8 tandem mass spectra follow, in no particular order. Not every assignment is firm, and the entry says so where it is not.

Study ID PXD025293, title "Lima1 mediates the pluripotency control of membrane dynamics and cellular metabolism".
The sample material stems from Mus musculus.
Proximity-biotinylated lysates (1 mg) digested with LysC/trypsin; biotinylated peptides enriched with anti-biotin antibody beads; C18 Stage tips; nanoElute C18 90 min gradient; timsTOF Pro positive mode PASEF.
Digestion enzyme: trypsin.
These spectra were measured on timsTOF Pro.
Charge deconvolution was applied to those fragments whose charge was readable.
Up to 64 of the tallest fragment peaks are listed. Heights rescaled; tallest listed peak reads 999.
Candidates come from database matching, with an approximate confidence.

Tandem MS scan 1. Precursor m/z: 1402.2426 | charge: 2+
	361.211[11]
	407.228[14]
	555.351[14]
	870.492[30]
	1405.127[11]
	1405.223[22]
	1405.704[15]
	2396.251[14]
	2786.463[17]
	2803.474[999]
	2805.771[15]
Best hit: SITDIINIGIGGSDLGPLM[Oxidation]VTEALKPY
Match confidence: low
Precursor neutral mass: 2802.471 Da
Peaks accounted for:
m/z 2803.474: parent
m/z 870.492: b8
m/z 407.228: y3

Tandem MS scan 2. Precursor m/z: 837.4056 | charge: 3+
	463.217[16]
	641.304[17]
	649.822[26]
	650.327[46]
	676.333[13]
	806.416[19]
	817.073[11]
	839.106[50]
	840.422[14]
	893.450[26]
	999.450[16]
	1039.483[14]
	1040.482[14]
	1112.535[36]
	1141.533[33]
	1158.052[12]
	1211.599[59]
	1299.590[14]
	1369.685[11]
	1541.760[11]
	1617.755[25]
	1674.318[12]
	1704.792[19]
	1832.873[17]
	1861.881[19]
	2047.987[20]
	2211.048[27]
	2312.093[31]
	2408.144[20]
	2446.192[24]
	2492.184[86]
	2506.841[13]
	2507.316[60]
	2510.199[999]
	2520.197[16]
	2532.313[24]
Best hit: TPTYGDLNHLVSATM[Oxidation]SGVTTC[Carbamidomethyl]LR
Match confidence: very high
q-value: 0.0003
Precursor neutral mass: 2509.195 Da
Cleavage: one end was not made by the enzyme
Order not fixed by the main ion series: T1-P2, G5-H9, G17-V18, T19-R23
Peaks accounted for:
m/z 2510.199: parent
m/z 1211.599: b11
m/z 650.327: y5
m/z 1112.535: b10
m/z 1141.533: y10
m/z 2312.093: y21
m/z 2211.048: y20
m/z 893.450: y8
m/z 649.822: b12^2
m/z 1617.755: b15
m/z 2047.987: y19
m/z 806.416: y7
m/z 1704.792: b16
m/z 641.304: b12-17^2
m/z 463.217: b4
m/z 999.450: b9
m/z 1040.482: y9
m/z 1299.590: y12
m/z 676.333: b13-18^2

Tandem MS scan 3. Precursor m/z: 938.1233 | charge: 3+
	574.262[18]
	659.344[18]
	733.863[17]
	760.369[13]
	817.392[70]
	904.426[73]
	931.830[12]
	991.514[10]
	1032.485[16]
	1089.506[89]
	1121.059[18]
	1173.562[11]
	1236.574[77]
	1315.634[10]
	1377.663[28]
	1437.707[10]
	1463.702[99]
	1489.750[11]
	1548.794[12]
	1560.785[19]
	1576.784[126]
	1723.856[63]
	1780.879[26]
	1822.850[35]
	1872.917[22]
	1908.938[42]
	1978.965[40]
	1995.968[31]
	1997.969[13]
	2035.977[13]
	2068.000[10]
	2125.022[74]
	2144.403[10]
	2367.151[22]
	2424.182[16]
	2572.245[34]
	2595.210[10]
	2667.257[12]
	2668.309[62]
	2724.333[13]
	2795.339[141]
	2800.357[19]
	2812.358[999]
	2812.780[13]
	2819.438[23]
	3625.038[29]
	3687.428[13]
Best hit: SGPFGQLFRPDNFIFGQSGAGNNWAK
Match confidence: moderate
Precursor neutral mass: 2811.348 Da
Peaks accounted for:
m/z 2812.358: parent
m/z 1576.784: b14
m/z 1463.702: b13
m/z 1089.506: y11
m/z 1236.574: y12
m/z 904.426: y9
m/z 817.392: y8
m/z 1723.856: b15
m/z 2668.309: y24
m/z 1908.938: b17
m/z 1978.965: y18
m/z 1822.850: y17
m/z 1995.968: b18
m/z 1780.879: b16
m/z 2367.151: y21
m/z 574.262: b6
m/z 1032.485: y10
m/z 2424.182: y22
m/z 760.369: y7
m/z 2035.977: b19-17
m/z 1548.794: a14
m/z 2595.210: b24

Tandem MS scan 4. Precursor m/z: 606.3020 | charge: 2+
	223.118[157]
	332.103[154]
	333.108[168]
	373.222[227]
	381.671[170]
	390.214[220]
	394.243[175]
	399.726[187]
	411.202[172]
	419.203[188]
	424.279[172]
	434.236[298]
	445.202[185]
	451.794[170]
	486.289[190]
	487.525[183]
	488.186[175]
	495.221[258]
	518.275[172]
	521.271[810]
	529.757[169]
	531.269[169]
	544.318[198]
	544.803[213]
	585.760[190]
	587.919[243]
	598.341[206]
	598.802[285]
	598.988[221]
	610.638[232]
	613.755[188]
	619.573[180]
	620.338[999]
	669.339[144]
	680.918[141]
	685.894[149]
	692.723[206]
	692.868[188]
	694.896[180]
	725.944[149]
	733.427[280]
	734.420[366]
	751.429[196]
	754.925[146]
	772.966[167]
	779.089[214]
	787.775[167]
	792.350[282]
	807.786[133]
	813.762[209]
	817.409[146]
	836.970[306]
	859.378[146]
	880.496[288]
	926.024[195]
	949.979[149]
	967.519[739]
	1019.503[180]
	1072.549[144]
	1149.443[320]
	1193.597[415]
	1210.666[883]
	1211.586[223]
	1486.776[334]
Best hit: DESFLVSWTK
Match confidence: very high
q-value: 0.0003
Protein's organism: Mus musculus
Precursor neutral mass: 1210.589 Da
Cleavage: one end was not made by the enzyme
Order not fixed by the main ion series: D1-E2, W8-K10
Peaks accounted for:
m/z 620.338: y5
m/z 521.271: y4
m/z 967.519: y8
m/z 434.236: y3
m/z 880.496: y7
m/z 733.427: y6
m/z 1211.586: parent
m/z 332.103: b3

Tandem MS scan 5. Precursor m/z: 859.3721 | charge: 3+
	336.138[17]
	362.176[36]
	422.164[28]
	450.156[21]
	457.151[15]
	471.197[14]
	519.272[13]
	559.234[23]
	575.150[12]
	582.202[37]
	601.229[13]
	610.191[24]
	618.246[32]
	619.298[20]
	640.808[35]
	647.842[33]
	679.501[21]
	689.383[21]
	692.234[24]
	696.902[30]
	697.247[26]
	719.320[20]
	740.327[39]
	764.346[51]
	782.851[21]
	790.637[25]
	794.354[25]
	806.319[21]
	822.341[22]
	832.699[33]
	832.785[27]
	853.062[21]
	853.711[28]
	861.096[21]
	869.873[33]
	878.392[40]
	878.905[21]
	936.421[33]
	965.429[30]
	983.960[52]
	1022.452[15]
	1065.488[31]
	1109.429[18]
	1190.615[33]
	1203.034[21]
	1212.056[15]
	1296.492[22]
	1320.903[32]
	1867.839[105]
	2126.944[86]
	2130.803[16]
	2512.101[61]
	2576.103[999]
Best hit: N[Deamidated]GNYC[Carbamidomethyl]VLQM[Oxidation]DQSYKPDENEVR
Match confidence: low
Not ruled out: NGN[Deamidated]YC[Carbamidomethyl]VLQM[Oxidation]DQSYKPDENEVR - very low
The doubt is over which residue is modified.
Protein's organism: Mus musculus
Precursor neutral mass: 2575.094 Da
Peaks accounted for, assuming the first:
m/z 2576.103: parent
m/z 1867.839: y15
m/z 2126.944: y17
m/z 983.960: y16^2
m/z 740.327: y12^2
m/z 422.164: a4
m/z 610.191: b5
m/z 692.234: b6-17
m/z 822.341: b7
m/z 450.156: b4

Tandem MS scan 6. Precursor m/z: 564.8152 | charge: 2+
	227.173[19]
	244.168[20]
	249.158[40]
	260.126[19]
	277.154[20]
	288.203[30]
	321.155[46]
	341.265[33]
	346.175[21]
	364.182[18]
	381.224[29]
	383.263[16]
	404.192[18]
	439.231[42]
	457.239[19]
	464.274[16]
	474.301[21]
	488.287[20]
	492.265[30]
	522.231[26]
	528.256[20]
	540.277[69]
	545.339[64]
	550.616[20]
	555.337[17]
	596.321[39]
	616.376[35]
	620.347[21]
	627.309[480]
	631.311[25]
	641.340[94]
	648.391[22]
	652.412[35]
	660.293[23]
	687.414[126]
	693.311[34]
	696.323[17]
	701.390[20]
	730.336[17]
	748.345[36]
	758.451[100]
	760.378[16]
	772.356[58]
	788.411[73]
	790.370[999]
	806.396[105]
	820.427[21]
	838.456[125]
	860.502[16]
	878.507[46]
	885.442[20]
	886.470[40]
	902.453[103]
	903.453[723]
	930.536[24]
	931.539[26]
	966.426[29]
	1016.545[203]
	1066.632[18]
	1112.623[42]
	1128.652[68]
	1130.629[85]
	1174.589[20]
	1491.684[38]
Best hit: ILNFLM[Oxidation]HPK
Match confidence: high
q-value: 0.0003
Protein's organism: Mus musculus
Precursor neutral mass: 1127.616 Da
Order not fixed by the main ion series: P8-K9
Peaks accounted for:
m/z 838.456: y7-64
m/z 902.453: y7
m/z 641.340: y5
m/z 788.411: y6
m/z 381.224: y3
m/z 488.287: b4
m/z 885.442: y7-17
m/z 244.168: y2
m/z 528.256: y4
m/z 227.173: b2

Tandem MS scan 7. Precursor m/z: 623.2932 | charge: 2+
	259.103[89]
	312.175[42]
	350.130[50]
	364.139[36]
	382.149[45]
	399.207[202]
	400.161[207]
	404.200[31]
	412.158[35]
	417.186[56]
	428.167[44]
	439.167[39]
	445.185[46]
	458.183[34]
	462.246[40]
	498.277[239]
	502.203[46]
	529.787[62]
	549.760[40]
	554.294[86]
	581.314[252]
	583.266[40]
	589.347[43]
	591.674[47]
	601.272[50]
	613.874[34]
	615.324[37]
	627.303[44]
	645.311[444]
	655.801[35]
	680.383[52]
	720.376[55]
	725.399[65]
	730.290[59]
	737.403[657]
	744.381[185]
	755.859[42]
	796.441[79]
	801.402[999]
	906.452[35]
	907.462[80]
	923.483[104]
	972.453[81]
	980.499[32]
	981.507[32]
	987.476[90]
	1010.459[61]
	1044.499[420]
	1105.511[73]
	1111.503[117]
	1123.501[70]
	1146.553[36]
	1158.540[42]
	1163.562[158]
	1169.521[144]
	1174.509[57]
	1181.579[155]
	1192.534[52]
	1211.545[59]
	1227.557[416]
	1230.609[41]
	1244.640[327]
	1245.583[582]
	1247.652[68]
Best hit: SNGWGVM[Oxidation]VSHR
Match confidence: very high
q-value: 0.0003
Precursor neutral mass: 1244.572 Da
Cleavage: one end was not made by the enzyme
Order not fixed by the main ion series: H10-R11
Peaks accounted for:
m/z 801.402: y7
m/z 737.403: y7-64
m/z 645.311: y5
m/z 1044.499: y9
m/z 581.314: y5-64
m/z 498.277: y4
m/z 399.207: y3
m/z 744.381: y6
m/z 923.483: y8-64
m/z 987.476: y8
m/z 259.103: b3
m/z 730.290: b7-18
m/z 417.186: a4
m/z 680.383: y6-64
m/z 601.272: b6
m/z 502.203: b5
m/z 445.185: b4
m/z 627.303: y5-18
m/z 312.175: y2
m/z 1158.540: y10
m/z 583.266: b6-18
m/z 981.507: y9-64 isotope
m/z 980.499: y9-64

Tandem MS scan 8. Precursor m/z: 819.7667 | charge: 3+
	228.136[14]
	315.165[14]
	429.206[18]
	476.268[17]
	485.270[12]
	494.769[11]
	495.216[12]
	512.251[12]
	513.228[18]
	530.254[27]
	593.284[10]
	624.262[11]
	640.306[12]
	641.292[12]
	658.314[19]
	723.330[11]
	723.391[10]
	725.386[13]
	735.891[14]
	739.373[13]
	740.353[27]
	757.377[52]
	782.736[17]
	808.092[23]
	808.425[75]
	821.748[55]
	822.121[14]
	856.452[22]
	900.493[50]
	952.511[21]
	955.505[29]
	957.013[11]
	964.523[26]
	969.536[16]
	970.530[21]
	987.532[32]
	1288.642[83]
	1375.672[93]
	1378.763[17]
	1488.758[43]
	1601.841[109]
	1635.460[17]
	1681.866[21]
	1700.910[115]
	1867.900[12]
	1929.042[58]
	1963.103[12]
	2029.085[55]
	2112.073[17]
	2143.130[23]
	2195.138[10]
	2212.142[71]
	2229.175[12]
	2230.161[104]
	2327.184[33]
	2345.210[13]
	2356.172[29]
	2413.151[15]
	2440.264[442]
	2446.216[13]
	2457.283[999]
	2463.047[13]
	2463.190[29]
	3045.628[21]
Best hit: LNSNTQVVLLSAT[Dehydrated]M[Oxidation]PSDVLEVTK
Match confidence: moderate
Not ruled out: LNSNTQVVLLS[Dehydrated]ATM[Oxidation]PSDVLEVTK - very low
The doubt is over which residue is modified.
Protein's organism: Mus musculus
Precursor neutral mass: 2456.278 Da
Peaks accounted for, assuming the first:
m/z 2457.283: parent
m/z 1700.910: y16
m/z 1601.841: y15
m/z 2230.161: y21
m/z 1375.672: y13
m/z 1288.642: y12
m/z 2212.142: y21-18
m/z 2029.085: y19
m/z 757.377: b7
m/z 900.493: y17^2
m/z 1488.758: y14
m/z 2327.184: y22-17
m/z 987.532: y9
m/z 740.353: b7-17
m/z 530.254: b5
m/z 964.523: y18^2
m/z 2143.130: y20
m/z 856.452: b8
m/z 952.511: b9-17
m/z 658.314: b6
m/z 513.228: b5-17
m/z 429.206: b4
m/z 476.268: y4
m/z 969.536: b9
m/z 228.136: b2
m/z 315.165: b3
m/z 739.373: b7-18
m/z 640.306: b6-18
m/z 641.292: b6-17
m/z 485.270: y9-18^2